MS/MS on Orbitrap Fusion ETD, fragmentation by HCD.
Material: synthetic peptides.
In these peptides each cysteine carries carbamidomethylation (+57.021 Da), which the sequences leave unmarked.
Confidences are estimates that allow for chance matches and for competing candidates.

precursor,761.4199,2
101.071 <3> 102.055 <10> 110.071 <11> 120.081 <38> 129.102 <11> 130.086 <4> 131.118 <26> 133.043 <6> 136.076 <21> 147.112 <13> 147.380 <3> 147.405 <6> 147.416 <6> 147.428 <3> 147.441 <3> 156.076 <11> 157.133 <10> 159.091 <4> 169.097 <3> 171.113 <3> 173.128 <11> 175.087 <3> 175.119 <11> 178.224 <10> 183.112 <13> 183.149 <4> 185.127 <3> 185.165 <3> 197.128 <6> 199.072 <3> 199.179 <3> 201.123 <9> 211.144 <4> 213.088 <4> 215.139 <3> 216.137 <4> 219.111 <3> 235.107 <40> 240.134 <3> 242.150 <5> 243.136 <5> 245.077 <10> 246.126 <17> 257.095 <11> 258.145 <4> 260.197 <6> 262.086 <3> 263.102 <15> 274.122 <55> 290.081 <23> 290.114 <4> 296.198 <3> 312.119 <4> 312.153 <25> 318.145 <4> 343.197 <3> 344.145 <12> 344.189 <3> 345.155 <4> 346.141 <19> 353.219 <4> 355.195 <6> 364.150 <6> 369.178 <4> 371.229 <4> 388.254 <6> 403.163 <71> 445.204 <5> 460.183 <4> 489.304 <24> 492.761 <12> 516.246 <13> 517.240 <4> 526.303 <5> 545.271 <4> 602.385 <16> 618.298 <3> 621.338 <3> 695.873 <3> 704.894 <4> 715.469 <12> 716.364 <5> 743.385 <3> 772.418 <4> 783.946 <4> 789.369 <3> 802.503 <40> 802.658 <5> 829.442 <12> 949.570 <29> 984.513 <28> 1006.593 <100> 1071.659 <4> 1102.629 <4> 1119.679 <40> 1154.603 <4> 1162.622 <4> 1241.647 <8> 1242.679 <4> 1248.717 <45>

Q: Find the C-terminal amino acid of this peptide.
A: K, that is, lysine.

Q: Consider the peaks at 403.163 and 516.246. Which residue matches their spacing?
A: The step is 113.083; leucine or isoleucine (L/I) has residue mass 113.084 and matches it.

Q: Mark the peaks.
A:
101.071,Q immonium
102.055,E immonium
120.081,F immonium
129.102,y1-H2O
130.086,y1-NH3
133.043,C(cam) immonium
147.112,y1
171.113,LG internal
173.128,SI-CO internal
183.112,SI-H2O internal
197.128,LT-H2O internal
201.123,SI internal
215.139,LT internal
235.107,FS internal
242.150,QL internal
243.136,EL internal
246.126,a2
260.197,y2
262.086,CE-CO internal
274.122,b2
290.081,CE internal
343.197,LTQ internal
371.229,y3-NH3
388.254,y3
403.163,b3
460.183,CELG internal
489.304,y4
516.246,b4
602.385,y5
695.873,y12-H2O^2+
715.469,y6
789.369,b7-H2O
802.503,y7
949.570,y8
1006.593,y9
1119.679,y10
1248.717,y11

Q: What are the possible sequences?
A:
  LCELGFSILTQLK (confidence 99%)